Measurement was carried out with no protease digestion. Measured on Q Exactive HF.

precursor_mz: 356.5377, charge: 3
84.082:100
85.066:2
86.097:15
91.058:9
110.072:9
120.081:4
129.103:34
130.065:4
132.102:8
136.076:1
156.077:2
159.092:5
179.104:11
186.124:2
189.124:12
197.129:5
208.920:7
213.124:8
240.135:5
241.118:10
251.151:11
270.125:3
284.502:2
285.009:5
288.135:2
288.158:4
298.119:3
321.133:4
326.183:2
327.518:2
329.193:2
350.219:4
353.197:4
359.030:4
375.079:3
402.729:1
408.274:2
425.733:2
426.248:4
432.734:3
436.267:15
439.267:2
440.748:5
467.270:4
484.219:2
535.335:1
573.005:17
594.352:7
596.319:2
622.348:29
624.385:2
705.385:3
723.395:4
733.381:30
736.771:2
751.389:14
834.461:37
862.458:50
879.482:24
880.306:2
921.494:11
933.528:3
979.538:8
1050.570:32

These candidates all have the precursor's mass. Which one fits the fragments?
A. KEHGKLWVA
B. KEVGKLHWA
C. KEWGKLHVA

C, that is, KEWGKLHVA. Matching b and y ions: 2 for A, 0 for B and 5 for C.

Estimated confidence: 99%
Fragment ions:
K-NH3 immonium	84.082
L/I immonium	86.097
H immonium	110.072
W immonium	159.092
y2	189.124
b2-H2O	240.135
b2-NH3	241.118
y3	326.183
internal LHV	350.219
internal GKLH	436.267
y4	439.267
b4-NH3	484.219
y6	624.385
b7-NH3	862.458
b7	879.482
y8-H2O	921.494